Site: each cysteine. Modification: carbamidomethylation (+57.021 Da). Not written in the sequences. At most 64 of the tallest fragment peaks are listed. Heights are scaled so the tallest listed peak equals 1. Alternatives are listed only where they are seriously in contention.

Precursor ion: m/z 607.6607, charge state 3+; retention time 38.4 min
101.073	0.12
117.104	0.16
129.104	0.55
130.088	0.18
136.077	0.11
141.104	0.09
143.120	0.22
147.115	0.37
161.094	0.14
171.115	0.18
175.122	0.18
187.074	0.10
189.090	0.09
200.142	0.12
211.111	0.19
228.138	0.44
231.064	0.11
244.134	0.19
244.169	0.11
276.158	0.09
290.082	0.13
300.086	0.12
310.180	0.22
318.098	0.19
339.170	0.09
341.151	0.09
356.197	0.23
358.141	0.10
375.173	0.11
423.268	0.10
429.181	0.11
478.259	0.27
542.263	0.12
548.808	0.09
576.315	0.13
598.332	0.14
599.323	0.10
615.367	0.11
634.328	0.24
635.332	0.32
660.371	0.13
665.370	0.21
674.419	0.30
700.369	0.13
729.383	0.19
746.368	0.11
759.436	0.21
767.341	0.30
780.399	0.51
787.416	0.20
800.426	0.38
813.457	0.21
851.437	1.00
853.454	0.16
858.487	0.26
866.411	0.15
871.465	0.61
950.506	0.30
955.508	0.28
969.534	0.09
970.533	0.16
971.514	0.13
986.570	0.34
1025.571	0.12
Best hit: LKATEADAAVADNQLYK
Est. probability: 0.99
Mods: none
Molecular formula: C79H129N21O28
Theoretical neutral mass: 1819.9316 Da
Precursor error: +15.7 ppm
Backbone bonds with an ion: 9 of 16
Protein's organism: Brochothrix thermosphacta
Annotated peaks: 851.437 [y7] | 871.465 [b9] | 129.104 [y1-H2O] | 780.399 [y6] | 800.426 [b8] | 147.115 [y1] | 950.506 [y8] | 356.197 [int. NQL] | 310.180 [y2] | 665.370 [y5] | 729.383 [b7] | 130.088 [y1-NH3] | 853.454 [b9-H2O] | 970.533 [b10] | 101.073 [immonium Q] | 746.368 [y14-NH3++] | 136.077 [immonium Y] | 429.181 [int. ADNQ] | 358.141 [int. DNQ] | 423.268 [y3]
Likely interfering peptide: HIGENTDVPAGDINVGGR, 3+, precursor 607.64. Ions: 175.122 [y1] | 615.367 [y6] | 767.341 [b7] | 787.416 [y8] | 866.411 [b8] | 955.508 [y10]

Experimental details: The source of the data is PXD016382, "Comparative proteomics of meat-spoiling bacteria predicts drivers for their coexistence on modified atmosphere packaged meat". Protease used: trypsin. MS/MS on Q Exactive HF-X, fragmentation by HCD.